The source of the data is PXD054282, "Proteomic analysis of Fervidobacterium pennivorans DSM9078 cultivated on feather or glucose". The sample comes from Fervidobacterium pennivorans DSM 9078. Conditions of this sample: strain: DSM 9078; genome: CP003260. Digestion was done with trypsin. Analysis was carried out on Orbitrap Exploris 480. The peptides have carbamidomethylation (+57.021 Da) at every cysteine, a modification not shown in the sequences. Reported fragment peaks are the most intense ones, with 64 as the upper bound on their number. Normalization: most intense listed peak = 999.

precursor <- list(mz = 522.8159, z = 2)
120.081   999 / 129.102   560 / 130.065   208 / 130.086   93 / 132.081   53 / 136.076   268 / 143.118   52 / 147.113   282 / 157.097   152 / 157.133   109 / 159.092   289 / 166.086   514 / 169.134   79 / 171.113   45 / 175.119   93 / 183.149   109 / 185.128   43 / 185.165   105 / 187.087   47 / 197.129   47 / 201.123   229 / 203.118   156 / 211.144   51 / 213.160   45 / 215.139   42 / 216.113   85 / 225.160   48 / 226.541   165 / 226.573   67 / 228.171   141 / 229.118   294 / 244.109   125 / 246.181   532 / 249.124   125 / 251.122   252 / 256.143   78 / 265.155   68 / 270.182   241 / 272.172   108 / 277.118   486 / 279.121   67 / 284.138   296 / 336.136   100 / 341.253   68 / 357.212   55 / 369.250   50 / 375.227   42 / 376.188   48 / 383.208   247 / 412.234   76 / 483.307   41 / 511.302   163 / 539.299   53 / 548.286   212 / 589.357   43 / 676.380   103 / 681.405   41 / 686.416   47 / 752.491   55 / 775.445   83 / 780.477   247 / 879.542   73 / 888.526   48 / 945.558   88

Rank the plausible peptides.
VGLVKPWVF
Estimated probability: 99%

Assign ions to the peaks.
m/z 120.08: immonium F
m/z 129.10: a2
m/z 157.10: b2
m/z 159.09: immonium W
m/z 166.09: y1
m/z 265.16: y2
m/z 270.18: b3
m/z 341.25: a4
m/z 369.25: b4
m/z 383.21: int PWV
m/z 412.23: int KPW
m/z 511.30: int VKPW
m/z 548.29: y4
m/z 676.38: y5
m/z 775.45: y6
m/z 780.48: b7
m/z 879.54: b8
m/z 888.53: y7
m/z 945.56: y8

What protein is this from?
Pyruvate synthase subunit PorA (Ferpe_1201, H9UCP6), residues 290 to 298.

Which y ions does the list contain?
y1, y2, y4, y5, y6, y7 and y8.

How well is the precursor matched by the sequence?
Error +0.4 ppm vs. calculated m/z 522.8157.